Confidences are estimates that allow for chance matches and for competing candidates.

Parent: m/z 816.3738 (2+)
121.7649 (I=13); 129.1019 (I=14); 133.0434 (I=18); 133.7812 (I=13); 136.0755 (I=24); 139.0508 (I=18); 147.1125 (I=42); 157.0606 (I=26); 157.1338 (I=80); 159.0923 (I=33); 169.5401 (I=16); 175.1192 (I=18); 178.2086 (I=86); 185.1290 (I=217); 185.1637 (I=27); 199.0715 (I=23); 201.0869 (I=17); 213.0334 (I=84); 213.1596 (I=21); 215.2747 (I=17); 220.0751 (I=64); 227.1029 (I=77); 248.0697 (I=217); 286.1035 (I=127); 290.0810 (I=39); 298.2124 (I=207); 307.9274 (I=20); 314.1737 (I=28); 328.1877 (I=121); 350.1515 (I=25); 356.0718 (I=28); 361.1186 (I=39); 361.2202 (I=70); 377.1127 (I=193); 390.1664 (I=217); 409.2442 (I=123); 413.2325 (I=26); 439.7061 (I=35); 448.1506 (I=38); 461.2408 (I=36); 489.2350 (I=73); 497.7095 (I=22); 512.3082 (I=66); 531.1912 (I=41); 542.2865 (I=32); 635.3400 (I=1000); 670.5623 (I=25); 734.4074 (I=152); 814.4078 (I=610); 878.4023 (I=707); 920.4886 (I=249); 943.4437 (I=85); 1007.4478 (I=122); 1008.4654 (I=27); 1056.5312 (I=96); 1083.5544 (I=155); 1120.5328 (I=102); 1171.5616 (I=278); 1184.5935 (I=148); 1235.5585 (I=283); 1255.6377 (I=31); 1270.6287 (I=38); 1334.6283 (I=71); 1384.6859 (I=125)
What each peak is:
  147.1125 y1 +K
  409.2442 y3 +YV
  635.3400 y5 +PE
  734.4074 y6 +V
  920.4886 y7 +W
  1083.5544 y8 +Y
  1184.5935 y9 +T
  1255.6377 y10 +A
  1384.6859 y11 +E
  248.0697 b2 +SC(cam)
  377.1127 b3 +E
  448.1506 b4 +A
  129.1019 y1-H2O
  531.1912 b5-H2O
  220.0751 a2
  361.1186 internal-C(cam)EA
  390.1664 internal-PEY
  489.2350 internal-VPEY
  133.0434 C(cam) immonium
  136.0755 Y immonium
  159.0923 W immonium
Match: SC(cam)EATYWVPEYVK (confidence 99%)
Mods: carbamidomethylation on C2
Precursor error: -0.4 ppm
Bond coverage: 9 of 12
Measured neutral mass: 1630.733 Da

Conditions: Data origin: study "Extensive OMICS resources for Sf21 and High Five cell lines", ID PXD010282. The study's record names Spodoptera frugiperda and Trichoplusia ni. Experimental condition: strain: High Five; material: cells; extract: tryptic peptides, high pH reversed-phase prefractionated; method: MaxQuant Andromeda peak list, HCD FTMS. Digestion of the proteins employed trypsin. Peaks come from MaxQuant's processed lists, in which most multiply charged fragments are given as 1+.